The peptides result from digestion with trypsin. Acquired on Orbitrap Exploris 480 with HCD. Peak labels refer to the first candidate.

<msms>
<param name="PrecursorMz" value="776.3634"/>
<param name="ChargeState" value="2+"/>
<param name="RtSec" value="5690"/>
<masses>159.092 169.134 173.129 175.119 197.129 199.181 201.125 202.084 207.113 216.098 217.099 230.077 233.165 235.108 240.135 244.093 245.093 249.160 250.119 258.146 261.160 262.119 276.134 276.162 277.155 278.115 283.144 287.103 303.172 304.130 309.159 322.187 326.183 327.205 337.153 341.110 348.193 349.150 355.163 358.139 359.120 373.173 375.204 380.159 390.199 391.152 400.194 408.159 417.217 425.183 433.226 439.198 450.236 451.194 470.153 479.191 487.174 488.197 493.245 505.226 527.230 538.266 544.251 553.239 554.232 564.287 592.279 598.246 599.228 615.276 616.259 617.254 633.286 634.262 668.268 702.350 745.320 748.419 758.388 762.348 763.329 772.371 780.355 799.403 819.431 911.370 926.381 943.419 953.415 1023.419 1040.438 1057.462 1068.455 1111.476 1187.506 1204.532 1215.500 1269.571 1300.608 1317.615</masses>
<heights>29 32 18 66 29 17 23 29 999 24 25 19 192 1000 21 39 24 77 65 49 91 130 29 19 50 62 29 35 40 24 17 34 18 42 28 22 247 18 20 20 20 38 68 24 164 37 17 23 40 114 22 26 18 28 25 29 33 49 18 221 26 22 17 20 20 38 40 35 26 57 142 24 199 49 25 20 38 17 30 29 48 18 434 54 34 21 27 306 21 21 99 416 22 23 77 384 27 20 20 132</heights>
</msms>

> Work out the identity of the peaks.
390.199 -> y3 +NEK | 505.226 -> y4 +D | 633.286 -> y5 +Q | 780.355 -> y6 +F | 943.419 -> y7 +Y | 1057.462 -> y8 +N | 1204.532 -> y9 +F | 1317.615 -> y10 +L | 235.108 -> b2 +AY | 348.193 -> b3 +L | 772.371 -> b6 +FNY | 258.146 -> y2-H2O | 373.173 -> y3-NH3 | 488.197 -> y4-NH3 | 615.276 -> y5-H2O | 616.259 -> y5-NH3 | 762.348 -> y6-H2O | 763.329 -> y6-NH3 | 1040.438 -> y8-NH3 | 1187.506 -> y9-NH3 | 217.099 -> b2-H2O | 592.279 -> b5-NH3 | 207.113 -> a2 | 202.084 -> int DN-CO | 216.098 -> int QD-CO | 230.077 -> int DN | 233.165 -> int LF-CO | 244.093 -> int QD | 249.160 -> int YL-CO | 250.119 -> int NY-CO | 261.160 -> int LF | 262.119 -> int FN | 276.134 -> int FQ | 277.155 -> int YL | 278.115 -> int NY | 341.110 -> int DNE-H2O | 358.139 -> int QDN | 359.120 -> int DNE | 375.204 -> int LFN | 425.183 -> int FNY | 439.198 -> int YFQ | 538.266 -> int YLFN | 553.239 -> int NYFQ

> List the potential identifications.
AYLFNYFQDNEK, probability 99%

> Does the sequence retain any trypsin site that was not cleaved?
None were missed.